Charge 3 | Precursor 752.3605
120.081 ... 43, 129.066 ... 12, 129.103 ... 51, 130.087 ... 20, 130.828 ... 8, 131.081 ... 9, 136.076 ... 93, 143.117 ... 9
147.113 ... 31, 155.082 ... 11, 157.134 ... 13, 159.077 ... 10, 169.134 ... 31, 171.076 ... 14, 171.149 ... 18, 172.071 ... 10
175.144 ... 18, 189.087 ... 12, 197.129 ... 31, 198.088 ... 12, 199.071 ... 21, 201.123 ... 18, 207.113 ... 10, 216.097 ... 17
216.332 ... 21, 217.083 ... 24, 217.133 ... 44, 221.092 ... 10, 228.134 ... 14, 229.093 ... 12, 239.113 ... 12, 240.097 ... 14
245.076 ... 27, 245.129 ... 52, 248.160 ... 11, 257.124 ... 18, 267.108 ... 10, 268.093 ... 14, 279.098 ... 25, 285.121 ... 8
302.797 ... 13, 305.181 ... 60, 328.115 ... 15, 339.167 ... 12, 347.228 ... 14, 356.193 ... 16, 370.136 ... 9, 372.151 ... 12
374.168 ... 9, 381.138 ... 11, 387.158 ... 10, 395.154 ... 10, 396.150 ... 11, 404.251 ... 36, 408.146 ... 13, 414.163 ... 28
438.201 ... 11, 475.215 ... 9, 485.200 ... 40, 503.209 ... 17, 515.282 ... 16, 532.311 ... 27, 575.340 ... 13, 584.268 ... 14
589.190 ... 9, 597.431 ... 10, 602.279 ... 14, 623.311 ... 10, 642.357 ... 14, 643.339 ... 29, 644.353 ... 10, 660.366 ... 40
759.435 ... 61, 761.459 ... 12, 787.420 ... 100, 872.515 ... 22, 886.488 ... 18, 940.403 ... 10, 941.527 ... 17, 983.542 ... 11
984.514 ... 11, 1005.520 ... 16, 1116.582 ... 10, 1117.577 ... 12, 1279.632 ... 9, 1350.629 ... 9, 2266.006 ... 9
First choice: ESSQAVDTSAYDELVQQVGTK
Posterior probability: 99%
Calculated monoisotopic mass: 2254.0601 Da
Share of listed intensity explained: 44%
Bonds covered: 13 of 20
Protein: NACHT domain protein (AFUA_1G01490, Q4WKS1)
Position in protein: 1873-1893
Precursor neutral mass: 2254.060 Da
Peaks accounted for:
147.113,y1 +K
248.160,y2 +T
305.181,y3 +G
404.251,y4 +V
532.311,y5 +Q
660.366,y6 +Q
759.435,y7 +V
872.515,y8 +L
1116.582,y10 +DE
1279.632,y11 +Y
217.083,b2 +ES
503.209,b5 +SQA
602.279,b6 +V
129.103,y1-H2O
130.087,y1-NH3
515.282,y5-NH3
642.357,y6-H2O
643.339,y6-NH3
983.542,y9-H2O
199.071,b2-H2O
414.163,b4-H2O
485.200,b5-H2O
584.268,b6-H2O
189.087,a2
475.215,a5
356.193,int(VQQ)
374.168,int(SSQA)
136.076,Y immonium
1117.577,y10 iso1

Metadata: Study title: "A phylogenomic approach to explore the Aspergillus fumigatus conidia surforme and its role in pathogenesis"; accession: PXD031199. Trypsin shaving of 1e9 conidia for 5 min at 37 C, filtered, acidified, dried; nanoLC (C18, 90 min gradient) on Q Exactive HF, Top15 DDA, positive mode. Recorded for this sample: material: conidial surface peptides (trypsin shaving); medium: potato dextrose agar. The digestion used trypsin. Spectrometer: Q Exactive HF.